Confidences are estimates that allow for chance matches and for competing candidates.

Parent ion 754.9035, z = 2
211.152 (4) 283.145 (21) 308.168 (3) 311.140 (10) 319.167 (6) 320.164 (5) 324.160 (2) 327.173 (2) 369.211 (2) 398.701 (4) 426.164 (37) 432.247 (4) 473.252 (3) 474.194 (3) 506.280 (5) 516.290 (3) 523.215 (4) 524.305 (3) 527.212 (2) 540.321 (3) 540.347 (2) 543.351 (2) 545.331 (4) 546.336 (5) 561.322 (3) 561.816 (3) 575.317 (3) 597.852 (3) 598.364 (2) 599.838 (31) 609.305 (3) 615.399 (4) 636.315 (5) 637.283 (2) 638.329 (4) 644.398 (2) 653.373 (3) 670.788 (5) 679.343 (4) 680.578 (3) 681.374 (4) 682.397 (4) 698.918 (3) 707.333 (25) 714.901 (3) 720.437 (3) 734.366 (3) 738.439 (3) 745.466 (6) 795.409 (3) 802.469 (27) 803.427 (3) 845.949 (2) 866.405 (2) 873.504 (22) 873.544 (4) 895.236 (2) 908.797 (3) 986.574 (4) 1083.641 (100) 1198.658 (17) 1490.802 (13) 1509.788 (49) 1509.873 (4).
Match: FYDPLAGTVLIDGK, probability 99%
Mods: none; Chemical formula: C71H109N15O21; Calculated mass: 1507.7922 Da; Share of listed intensity explained: 62%; Cleavages seen: 10 of 13; Protein match: ATP binding cassette subfamily B member 1 (ABCB1, A0A3Q1MB23); Species: Bos taurus; Measured neutral mass: 1507.792 Da; Order not shown by the fragments: G7-T8, D12-K14
Identified fragments: 283.145 a2+, 311.140 b2+, 319.167 y3+, 426.164 b3+, 432.247 y4+, 523.215 b4+, 545.331 y5+, 599.838 y12++, 636.315 b5+, 644.398 y6+, 679.343 a6+, 681.374 y13++, 707.333 b6+, 802.469 y8+, 873.504 y9+, 986.574 y10+, 1083.641 y11+, 1198.658 y12+

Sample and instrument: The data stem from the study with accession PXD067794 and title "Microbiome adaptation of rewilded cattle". Sample: Bos taurus. Recorded for this sample: material: feces; setting: rewilded free-ranging herd, forest and coastal foraging; extract: microbial cell protein, in-gel tryptic digest. Proteins were proteolysed with trypsin. Measured on timsTOF Pro.